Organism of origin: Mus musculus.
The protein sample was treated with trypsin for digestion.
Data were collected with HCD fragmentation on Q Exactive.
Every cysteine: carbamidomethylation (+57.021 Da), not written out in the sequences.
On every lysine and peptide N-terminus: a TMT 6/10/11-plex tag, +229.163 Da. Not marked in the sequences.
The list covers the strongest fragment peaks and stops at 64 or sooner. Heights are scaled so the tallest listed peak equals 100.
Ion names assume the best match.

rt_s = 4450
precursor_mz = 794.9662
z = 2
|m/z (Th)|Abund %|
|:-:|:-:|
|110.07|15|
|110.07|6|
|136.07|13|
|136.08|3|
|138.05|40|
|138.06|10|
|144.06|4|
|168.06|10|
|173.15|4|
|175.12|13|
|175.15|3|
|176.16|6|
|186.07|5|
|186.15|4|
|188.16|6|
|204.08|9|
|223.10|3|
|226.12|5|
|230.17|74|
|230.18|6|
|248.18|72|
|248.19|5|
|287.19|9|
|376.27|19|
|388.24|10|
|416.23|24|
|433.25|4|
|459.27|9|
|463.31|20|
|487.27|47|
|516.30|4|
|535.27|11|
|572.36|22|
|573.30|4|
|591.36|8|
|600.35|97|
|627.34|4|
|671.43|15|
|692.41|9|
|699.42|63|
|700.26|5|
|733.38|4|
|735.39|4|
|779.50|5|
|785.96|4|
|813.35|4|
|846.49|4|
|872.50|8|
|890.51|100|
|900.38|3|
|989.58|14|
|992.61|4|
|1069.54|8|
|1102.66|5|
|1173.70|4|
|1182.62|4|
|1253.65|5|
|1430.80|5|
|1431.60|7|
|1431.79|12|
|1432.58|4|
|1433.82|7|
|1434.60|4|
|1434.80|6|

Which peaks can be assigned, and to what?
- 287.19: b1
- 376.27: y1
- 388.24: a2
- 416.23: b2
- 459.27: a3
- 463.31: y2
- 487.27: b3
- 572.36: a4
- 591.36: y3
- 600.35: b4
- 671.43: a5
- 692.41: y4
- 699.42: b5
- 785.96: p-H2O^2
- 872.50: y6-H2O
- 890.51: y6
- 989.58: y7
- 1102.66: y8
- 1173.70: y9

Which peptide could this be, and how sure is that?
GEALVPTTQSK
How sure: secure, 99%

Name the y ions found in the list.
y1, y2, y3, y4, y6, y7, y8 and y9.

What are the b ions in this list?
b1, b2, b3, b4 and b5.